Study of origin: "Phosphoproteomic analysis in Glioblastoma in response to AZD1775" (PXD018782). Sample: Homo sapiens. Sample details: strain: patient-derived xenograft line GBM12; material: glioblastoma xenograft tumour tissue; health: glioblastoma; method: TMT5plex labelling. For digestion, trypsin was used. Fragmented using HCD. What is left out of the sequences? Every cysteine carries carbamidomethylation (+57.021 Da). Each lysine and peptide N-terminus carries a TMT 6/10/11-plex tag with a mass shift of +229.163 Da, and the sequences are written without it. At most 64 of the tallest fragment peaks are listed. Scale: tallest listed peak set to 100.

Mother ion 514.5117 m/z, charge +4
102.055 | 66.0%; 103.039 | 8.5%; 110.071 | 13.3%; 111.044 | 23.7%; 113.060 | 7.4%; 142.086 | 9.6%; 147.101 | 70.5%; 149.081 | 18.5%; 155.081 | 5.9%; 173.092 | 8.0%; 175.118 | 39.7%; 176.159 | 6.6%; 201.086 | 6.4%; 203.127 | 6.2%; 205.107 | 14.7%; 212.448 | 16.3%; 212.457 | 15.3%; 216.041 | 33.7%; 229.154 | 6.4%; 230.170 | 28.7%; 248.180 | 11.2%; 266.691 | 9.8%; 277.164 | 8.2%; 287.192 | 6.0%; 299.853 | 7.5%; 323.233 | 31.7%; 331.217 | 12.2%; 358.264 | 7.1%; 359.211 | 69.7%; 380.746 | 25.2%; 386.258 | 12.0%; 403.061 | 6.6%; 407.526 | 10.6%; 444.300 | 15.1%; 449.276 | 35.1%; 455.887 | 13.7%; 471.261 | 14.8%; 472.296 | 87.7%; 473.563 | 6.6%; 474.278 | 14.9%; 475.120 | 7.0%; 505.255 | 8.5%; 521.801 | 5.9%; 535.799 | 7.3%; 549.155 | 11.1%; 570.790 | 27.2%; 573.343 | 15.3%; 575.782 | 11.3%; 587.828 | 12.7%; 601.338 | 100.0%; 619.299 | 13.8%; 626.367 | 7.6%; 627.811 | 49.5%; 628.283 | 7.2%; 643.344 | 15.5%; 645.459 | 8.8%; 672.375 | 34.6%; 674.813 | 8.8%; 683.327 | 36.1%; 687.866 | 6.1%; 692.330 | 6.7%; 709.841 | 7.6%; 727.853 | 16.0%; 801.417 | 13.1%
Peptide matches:
1. ELEAENY[Phospho]HDIKR (confident, 99%)
Modified residues: phosphorylation on Y7 | Formula: C81[13C]8H142N21[15N]2O30P | Calculated mass: 2054.0240 Da | Error: -3.0 ppm | Bonds covered: 11 of 11 | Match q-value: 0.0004 | Protein match: Spectrin beta chain, non-erythrocytic 1 (SPTBN1, Q01082) | Protein's organism: Homo sapiens | Neutral mass: 2054.018 Da | Residues whose order the peaks leave open: none
Ion assignments:
102.055,E immonium
110.071,H immonium
173.092,EA-CO internal
175.118,y1
201.086,EA internal
216.041,Y(ph) immonium
230.170,tag ion
266.691,y2^2
299.853,y5^3
323.233,y3^2
331.217,a1
359.211,b1
380.746,y4^2
444.300,a2
449.276,y5^2
472.296,b2
570.790,y6^2
573.343,a3
601.338,b3
619.299,y7-NH3^2
627.811,y7^2
645.459,y3
672.375,b4
683.327,y8-H2O^2
692.330,y8^2
727.853,y9^2
801.417,b5